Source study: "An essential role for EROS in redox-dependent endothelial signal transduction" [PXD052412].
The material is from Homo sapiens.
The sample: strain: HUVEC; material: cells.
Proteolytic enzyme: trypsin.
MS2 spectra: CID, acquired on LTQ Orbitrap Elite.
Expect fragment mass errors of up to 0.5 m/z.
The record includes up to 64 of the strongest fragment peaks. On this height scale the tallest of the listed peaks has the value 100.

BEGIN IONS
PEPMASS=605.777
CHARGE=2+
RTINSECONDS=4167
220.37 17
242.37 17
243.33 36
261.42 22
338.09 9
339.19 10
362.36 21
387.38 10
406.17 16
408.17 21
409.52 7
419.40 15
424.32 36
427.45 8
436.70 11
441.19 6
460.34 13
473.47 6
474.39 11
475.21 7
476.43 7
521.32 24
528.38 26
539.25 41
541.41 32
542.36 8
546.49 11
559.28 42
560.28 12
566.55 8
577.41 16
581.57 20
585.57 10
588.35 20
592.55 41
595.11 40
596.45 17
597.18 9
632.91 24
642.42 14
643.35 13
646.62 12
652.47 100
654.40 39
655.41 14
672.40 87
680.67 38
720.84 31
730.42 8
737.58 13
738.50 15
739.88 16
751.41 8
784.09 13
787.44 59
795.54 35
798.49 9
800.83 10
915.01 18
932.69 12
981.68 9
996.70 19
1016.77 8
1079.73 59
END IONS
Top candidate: AEDGSVIDYEL [almost certain]
Formula: C52H79N11O22; Calculated mass: 1209.5401 Da; Bonds covered: 6 of 10; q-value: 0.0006; Neutral mass: 1209.539 Da; Order not shown by the fragments: A1-S5
Peak annotations: 261.42 -> y2, 424.32 -> y3, 460.34 -> b5, 521.32 -> y4-H2O, 539.25 -> y4, 541.41 -> b6-H2O, 542.36 -> b6-H2O iso1, 559.28 -> b6, 560.28 -> b6 iso1, 597.18 -> p-H2O(2+), 652.47 -> y5, 654.40 -> b7-H2O, 655.41 -> b7-H2O iso1, 672.40 -> b7, 751.41 -> y6, 787.44 -> b8, 1079.73 -> b10